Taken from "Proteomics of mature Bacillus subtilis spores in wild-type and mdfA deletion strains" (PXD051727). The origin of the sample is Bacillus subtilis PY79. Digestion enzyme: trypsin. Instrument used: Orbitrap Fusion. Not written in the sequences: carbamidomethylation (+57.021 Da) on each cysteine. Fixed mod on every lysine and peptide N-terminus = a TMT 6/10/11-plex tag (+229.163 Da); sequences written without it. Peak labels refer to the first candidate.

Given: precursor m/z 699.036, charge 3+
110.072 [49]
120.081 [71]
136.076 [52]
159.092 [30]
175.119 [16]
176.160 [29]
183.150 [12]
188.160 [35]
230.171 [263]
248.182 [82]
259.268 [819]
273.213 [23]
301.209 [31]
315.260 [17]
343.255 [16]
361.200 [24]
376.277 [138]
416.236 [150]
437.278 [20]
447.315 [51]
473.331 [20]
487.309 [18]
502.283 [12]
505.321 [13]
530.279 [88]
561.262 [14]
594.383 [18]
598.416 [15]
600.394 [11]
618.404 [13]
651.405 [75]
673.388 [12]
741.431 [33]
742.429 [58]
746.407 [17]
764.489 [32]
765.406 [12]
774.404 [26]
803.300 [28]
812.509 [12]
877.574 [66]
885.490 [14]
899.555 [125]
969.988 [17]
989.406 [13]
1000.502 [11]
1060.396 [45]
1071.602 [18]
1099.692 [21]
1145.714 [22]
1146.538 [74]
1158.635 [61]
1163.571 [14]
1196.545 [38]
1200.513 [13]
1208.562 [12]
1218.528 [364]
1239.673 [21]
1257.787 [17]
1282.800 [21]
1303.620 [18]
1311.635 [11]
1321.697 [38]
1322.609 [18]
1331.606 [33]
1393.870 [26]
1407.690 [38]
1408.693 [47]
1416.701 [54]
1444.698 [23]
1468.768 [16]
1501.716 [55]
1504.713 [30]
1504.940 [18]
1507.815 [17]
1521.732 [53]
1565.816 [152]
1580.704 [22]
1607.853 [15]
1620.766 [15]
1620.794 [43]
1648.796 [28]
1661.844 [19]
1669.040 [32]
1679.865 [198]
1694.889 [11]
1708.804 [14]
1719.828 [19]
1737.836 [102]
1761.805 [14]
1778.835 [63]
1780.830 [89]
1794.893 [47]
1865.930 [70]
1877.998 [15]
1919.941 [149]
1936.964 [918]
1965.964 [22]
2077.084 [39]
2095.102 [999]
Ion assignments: [(120.081, "imm. F"), (136.076, "imm. Y"), (230.171, "tag ion"), (273.213, "a1"), (301.209, "b1"), (376.277, "y1"), (416.236, "b2"), (447.315, "y2"), (502.283, "a3"), (530.279, "b3"), (594.383, "y3"), (651.405, "y4"), (746.407, "a5"), (764.489, "y5"), (774.404, "b5"), (877.574, "y6"), (1071.602, "y8"), (1158.635, "y9"), (1200.513, "b9-H2O"), (1218.528, "b9"), (1303.620, "a10"), (1321.697, "y10"), (1331.606, "b10"), (1416.701, "a11"), (1444.698, "b11"), (1468.768, "y11"), (1501.716, "b12"), (1565.816, "y12"), (1620.794, "a13"), (1648.796, "b13"), (1661.844, "y13-H2O"), (1679.865, "y13"), (1719.828, "b14"), (1794.893, "y14"), (2095.102, "p")]
Likeliest peptide: ADNPFYSGDLLGFAK, carrying a sodium ion in place of a proton (+21.982 Da) at an undetermined site (confidence 0.90)
Taxon: Bacillus subtilis; Neutral mass: 2094.086 Da